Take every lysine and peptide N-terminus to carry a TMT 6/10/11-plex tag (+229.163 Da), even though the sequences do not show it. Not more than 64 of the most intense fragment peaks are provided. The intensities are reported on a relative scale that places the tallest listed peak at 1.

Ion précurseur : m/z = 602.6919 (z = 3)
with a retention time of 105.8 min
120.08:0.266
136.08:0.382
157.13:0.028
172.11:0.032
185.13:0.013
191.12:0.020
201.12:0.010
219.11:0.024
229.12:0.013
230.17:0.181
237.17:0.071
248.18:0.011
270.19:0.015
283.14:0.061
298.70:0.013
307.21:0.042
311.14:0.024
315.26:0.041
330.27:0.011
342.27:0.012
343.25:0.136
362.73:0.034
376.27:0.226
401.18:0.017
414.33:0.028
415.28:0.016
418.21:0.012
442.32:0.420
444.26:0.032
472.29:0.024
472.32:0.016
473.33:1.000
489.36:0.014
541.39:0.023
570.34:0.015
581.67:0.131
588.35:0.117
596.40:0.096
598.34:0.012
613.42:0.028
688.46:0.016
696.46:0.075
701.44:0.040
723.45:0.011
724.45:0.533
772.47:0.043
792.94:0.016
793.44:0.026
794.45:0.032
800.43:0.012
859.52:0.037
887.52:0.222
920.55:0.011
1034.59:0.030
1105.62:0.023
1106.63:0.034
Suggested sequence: IVPGQYFAIDPK
Confidence in the match: 0.99
Calculated mass: 1805.0493 Da; Precursor error: +2.5 ppm; Explained intensity: 87%; Bond coverage: 10 of 11; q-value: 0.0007; Protein match: Splicing factor 3B subunit 3 (Sf3b3, Q9W0M7); Taxon: Drosophila melanogaster; Order not shown by the fragments: P3-G4
Assigned peaks: y2 = 473.33, b5 = 724.45, b2 = 442.32, Y immonium = 136.08, F immonium = 120.08, y1 = 376.27, b6 = 887.52, whole tag = 230.17, b1 = 343.25, y3 = 588.35, b4 = 596.40, a5 = 696.46, y2^2 = 237.17, internal-PGQ = 283.14, y5 = 772.47, a1 = 315.26, y4 = 701.44, a6 = 859.52, b7 = 1034.59, internal-AI-CO = 157.13, a2 = 414.33, internal-YF = 311.14, internal-FA = 219.11, b8 = 1105.62, internal-FA-CO = 191.12, y3-H2O = 570.34, internal-AI = 185.13, internal-ID = 229.12, internal-ID-CO = 201.12

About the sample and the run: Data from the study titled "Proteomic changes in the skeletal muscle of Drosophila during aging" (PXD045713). The specimen is from Drosophila melanogaster. Protein digestion was performed with trypsin. Instrument used: Orbitrap Fusion. Fragmentation used: HCD.